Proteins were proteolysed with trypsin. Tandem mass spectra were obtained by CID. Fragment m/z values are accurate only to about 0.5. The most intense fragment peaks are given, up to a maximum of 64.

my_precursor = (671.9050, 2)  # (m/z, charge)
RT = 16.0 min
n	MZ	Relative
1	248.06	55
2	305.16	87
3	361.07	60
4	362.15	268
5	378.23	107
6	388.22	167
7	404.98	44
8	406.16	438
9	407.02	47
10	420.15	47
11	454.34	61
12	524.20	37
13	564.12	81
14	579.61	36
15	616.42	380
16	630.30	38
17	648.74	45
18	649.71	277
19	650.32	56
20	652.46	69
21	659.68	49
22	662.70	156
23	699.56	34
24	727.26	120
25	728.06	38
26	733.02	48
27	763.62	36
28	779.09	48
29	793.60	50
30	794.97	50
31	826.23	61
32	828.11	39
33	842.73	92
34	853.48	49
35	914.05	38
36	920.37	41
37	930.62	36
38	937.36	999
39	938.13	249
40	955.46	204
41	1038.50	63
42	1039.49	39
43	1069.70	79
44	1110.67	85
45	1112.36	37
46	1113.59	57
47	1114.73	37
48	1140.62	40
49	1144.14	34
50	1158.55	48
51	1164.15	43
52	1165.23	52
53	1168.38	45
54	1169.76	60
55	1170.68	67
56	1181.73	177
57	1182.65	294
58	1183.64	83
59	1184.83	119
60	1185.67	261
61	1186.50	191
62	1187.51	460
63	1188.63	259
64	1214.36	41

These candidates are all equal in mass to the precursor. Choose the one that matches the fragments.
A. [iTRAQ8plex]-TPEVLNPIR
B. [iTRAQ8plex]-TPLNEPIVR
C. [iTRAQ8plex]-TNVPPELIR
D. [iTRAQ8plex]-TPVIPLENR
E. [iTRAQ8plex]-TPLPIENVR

Answer: E, [iTRAQ8plex]-TPLPIENVR. b and y ions that find a matching peak: 3 for A, 6 for B, 3 for C, 3 for D and 10 for E.

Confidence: 0.99
What each peak is: 378.23 a1; 388.22 y3; 406.16 b1; 407.02 b1 isotope; 616.42 b3; 630.30 y5; 662.70 p-H2O++; 727.26 y6; 728.06 y6 isotope; 920.37 y8-NH3; 937.36 y8; 955.46 b6; 1069.70 b7; 1140.62 a8